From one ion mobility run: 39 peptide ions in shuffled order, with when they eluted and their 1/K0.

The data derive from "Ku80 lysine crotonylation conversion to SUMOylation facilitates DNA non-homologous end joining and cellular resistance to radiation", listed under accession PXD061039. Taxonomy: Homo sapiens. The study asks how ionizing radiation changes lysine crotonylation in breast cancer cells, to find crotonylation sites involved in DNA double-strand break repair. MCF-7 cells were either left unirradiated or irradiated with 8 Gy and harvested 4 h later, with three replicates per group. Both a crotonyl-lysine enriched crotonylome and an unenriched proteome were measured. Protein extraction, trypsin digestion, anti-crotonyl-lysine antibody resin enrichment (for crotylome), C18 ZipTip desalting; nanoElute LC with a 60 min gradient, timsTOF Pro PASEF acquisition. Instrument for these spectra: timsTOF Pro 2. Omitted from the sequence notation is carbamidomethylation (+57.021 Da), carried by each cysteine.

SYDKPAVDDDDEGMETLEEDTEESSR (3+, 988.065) RT 38.4 min; 1/K0 = 1.007
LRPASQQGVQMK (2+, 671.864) RT 6.1 min; 1/K0 = 0.978
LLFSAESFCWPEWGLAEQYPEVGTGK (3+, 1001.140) RT 84.8 min; 1/K0 = 1.168
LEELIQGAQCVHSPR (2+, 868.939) RT 25.1 min; 1/K0 = 1.198
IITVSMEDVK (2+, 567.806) RT 33.1 min; 1/K0 = 0.924
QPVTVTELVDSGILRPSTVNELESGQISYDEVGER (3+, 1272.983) RT 77.5 min; 1/K0 = 1.148
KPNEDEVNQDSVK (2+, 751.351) RT 5.3 min; 1/K0 = 1.012
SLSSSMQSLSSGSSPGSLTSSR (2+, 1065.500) RT 36.6 min; 1/K0 = 1.206
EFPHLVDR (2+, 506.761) RT 20.6 min; 1/K0 = 0.872
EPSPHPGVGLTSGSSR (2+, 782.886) RT 9.1 min; 1/K0 = 1.037
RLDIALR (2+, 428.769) RT 16.6 min; 1/K0 = 0.809
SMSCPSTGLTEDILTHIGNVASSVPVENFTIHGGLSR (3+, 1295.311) RT 81.1 min; 1/K0 = 1.205
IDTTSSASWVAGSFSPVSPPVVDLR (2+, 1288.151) RT 77.1 min; 1/K0 = 1.329
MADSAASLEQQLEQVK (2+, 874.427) RT 49.3 min; 1/K0 = 1.172
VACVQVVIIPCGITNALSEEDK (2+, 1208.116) RT 75.8 min; 1/K0 = 1.300
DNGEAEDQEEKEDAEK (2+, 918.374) RT 3.9 min; 1/K0 = 1.138
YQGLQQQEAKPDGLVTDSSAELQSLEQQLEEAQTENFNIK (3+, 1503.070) RT 80.4 min; 1/K0 = 1.218
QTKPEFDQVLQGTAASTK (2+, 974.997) RT 28.7 min; 1/K0 = 1.157
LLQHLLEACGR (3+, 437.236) RT 25.7 min; 1/K0 = 0.793
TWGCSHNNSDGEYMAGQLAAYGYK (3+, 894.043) RT 41.5 min; 1/K0 = 0.973
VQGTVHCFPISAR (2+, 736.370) RT 18.6 min; 1/K0 = 1.009
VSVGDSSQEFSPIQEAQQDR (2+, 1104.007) RT 37.6 min; 1/K0 = 1.193
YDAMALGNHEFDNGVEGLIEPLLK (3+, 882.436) RT 80.6 min; 1/K0 = 0.997
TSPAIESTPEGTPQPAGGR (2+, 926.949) RT 17.1 min; 1/K0 = 1.106
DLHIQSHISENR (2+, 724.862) RT 9.6 min; 1/K0 = 1.020
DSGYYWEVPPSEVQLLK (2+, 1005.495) RT 72.6 min; 1/K0 = 1.192
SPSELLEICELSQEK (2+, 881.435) RT 54.2 min; 1/K0 = 1.113
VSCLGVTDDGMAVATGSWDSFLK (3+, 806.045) RT 78.2 min; 1/K0 = 1.065
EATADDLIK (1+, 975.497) RT 16.1 min; 1/K0 = 1.186
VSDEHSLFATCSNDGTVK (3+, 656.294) RT 20.3 min; 1/K0 = 0.870
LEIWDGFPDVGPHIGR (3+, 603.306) RT 68.3 min; 1/K0 = 0.882
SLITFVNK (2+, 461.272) RT 33.0 min; 1/K0 = 0.814
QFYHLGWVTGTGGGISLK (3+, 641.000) RT 55.8 min; 1/K0 = 0.952
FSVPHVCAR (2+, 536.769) RT 17.8 min; 1/K0 = 0.888
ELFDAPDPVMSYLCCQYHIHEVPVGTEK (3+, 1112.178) RT 74.8 min; 1/K0 = 1.159
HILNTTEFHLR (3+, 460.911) RT 24.2 min; 1/K0 = 0.813
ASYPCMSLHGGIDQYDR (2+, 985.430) RT 32.8 min; 1/K0 = 1.169
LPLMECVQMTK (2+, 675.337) RT 42.7 min; 1/K0 = 0.991
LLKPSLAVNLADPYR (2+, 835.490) RT 48.2 min; 1/K0 = 1.104